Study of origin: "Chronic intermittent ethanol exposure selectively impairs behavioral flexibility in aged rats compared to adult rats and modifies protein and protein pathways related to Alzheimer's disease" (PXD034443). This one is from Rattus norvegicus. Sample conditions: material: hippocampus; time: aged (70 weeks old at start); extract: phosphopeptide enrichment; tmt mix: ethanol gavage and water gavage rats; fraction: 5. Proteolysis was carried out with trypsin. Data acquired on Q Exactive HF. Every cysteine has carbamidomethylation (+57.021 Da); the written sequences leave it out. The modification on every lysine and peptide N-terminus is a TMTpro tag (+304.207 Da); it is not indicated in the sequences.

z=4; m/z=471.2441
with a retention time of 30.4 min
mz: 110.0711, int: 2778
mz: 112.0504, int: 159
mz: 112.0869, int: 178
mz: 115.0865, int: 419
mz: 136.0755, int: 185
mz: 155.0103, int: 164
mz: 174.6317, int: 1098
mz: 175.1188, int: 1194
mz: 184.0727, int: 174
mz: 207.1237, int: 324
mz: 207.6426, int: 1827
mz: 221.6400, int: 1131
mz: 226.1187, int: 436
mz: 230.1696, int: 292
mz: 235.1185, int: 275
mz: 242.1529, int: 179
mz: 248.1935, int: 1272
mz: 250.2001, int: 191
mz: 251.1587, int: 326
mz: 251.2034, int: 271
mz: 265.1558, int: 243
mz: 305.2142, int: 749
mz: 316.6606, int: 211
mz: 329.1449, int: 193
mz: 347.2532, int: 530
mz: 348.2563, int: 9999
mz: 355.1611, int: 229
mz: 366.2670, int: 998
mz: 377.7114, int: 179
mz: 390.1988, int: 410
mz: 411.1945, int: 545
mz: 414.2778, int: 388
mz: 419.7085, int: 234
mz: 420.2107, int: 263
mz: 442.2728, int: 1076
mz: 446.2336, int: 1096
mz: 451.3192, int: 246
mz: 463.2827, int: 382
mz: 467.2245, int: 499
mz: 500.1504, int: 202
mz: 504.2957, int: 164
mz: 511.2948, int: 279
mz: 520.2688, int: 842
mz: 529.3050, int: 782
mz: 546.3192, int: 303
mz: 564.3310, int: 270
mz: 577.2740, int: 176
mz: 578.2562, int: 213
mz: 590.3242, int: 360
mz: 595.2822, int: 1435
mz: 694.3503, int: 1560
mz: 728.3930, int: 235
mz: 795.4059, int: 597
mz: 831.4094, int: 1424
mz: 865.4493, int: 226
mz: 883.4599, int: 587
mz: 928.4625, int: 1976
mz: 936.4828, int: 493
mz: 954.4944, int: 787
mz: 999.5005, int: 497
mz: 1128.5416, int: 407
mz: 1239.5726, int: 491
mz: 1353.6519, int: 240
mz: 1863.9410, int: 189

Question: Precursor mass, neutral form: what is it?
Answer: A neutral mass of 1880.947 Da follows from (m/z − 1.00728) × 4.

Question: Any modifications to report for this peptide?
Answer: None.

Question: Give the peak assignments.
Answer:
110.0711,imm. H
112.0869,imm. R-NH3
136.0755,imm. Y
175.1188,y1
207.1237,int PH-CO
221.6400,b1^2+
226.1187,int PQ
235.1185,int PH
265.1558,b2^2+
305.2142,cleaved tag
329.1449,int QEA
355.1611,int PQE
377.7114,b4^2+
414.2778,a1
442.2728,b1
467.2245,y3
511.2948,b2-H2O
529.3050,b2
577.2740,y4-H2O
578.2562,y4-NH3
595.2822,y4
694.3503,y5
831.4094,y6
865.4493,b5-H2O
883.4599,b5
928.4625,y7
936.4828,b6-H2O
954.4944,b6
999.5005,y8
1128.5416,y9
1239.5726,y10-NH3
1353.6519,y11

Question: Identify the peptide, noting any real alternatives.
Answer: HSPQEAPHVQYER - firm

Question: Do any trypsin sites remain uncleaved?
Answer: Missed cleavages: none.

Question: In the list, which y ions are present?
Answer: y1, y3, y4, y5, y6, y7, y8, y9 and y11.

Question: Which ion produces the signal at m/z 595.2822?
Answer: The ion at m/z 595.2822 is y4, corresponding to the last 4 residues (QYER), charge 1+.